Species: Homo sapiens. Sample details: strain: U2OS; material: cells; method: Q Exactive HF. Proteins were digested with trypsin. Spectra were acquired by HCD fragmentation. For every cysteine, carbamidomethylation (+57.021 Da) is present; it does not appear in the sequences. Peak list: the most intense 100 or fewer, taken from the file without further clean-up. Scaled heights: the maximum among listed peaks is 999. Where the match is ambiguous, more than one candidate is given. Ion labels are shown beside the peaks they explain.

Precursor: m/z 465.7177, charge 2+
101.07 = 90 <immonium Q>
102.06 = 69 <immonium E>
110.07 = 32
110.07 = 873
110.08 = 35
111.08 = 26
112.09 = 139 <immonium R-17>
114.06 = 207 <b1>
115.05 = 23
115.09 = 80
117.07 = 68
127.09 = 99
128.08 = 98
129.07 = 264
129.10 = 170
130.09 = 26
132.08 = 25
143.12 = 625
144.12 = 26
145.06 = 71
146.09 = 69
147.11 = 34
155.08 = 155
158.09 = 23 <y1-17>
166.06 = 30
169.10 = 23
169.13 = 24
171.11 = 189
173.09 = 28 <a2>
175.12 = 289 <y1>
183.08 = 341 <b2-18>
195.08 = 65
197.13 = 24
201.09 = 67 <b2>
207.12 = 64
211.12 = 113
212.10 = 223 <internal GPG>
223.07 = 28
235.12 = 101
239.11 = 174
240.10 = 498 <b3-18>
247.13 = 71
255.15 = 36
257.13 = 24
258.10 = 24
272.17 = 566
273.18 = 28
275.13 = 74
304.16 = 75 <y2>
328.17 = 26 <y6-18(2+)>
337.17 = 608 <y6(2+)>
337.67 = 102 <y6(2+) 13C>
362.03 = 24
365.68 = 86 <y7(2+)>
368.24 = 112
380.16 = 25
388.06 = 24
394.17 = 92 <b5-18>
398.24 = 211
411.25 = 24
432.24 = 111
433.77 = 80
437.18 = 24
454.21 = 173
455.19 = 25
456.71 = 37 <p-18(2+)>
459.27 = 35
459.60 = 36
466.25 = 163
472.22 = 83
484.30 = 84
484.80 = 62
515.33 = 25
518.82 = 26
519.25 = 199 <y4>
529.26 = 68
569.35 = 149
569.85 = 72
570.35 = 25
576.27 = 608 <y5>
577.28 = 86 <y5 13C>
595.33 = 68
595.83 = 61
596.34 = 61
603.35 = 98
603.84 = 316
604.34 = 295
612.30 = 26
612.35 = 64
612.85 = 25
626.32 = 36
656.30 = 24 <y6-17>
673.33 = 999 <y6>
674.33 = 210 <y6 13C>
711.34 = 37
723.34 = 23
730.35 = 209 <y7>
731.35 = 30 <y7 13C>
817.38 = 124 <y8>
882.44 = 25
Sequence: [Acetyl]-ASGPGSQER, secure, 99%
Modifications: acetylation on the N-terminus
Molecular formula: C36H59N13O16
Calculated mass: 929.4203 Da
Matched intensity: 43%
Backbone bonds with an ion: 7 of 8
Species: Homo sapiens
Stretches of unproven order: S6-Q7